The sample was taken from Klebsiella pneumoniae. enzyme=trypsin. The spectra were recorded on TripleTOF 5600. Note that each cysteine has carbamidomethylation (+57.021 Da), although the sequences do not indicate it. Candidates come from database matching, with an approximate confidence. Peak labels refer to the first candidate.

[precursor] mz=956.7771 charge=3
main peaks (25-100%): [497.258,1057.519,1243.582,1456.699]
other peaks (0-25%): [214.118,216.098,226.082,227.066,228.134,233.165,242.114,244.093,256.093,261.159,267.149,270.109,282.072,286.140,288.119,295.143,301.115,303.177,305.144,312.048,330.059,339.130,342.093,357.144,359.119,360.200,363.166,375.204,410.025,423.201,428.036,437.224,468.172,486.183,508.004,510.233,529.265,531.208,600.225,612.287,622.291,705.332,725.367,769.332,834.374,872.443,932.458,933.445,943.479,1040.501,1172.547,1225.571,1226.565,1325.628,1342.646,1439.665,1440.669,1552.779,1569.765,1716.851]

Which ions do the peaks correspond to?
y_2 +QR 303.177 | y_3 +G 360.200 | y_4 +H 497.258 | y_5 +D 612.287 | y_6 +L 725.367 | y_7 +F 872.443 | y_8 +A 943.479 | y_9 +N 1057.519 | y_9++ 529.265 | y_10 +D 1172.547 | y_11 +A 1243.582 | y_11++ 622.291 | y_12 +V 1342.646 | y_13 +N 1456.699 | y_14 +I 1569.765 | y_15 +F 1716.851 | y_16++ +F 932.458 | b_3 +TAD 288.119 | b_5 +QD 531.208 | y_9-NH3 1040.501 | y_11-H2O 1225.571 | y_11-NH3 1226.565 | y_12-NH3 1325.628 | y_13-NH3 1439.665 | b_3-H2O 270.109 | b_6-H2O 600.225 | NV internal 214.118 | SQ internal 216.098 | IN internal 228.134 | FI-CO internal 233.165 | DQ internal 244.093 | FI internal 261.159 | FF-CO internal 267.149 | VAD internal 286.140 | FF internal 295.143 | ADN internal 301.115 | DQD internal 359.119 | SQF internal 363.166 | FIN internal 375.204 | QFF internal 423.201 | SQFF internal 510.233 | y_13-NH3 isotope 1440.669

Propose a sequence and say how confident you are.
TADQDSATSQFFINVADNAFLDHGQR - confident, 99%

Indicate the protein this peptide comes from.
Peptidyl-prolyl cis-trans isomerase (ppiA, A0A447RWL8), residues 116 to 141 (shared; other genes: 2).

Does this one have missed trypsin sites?
Count: 0.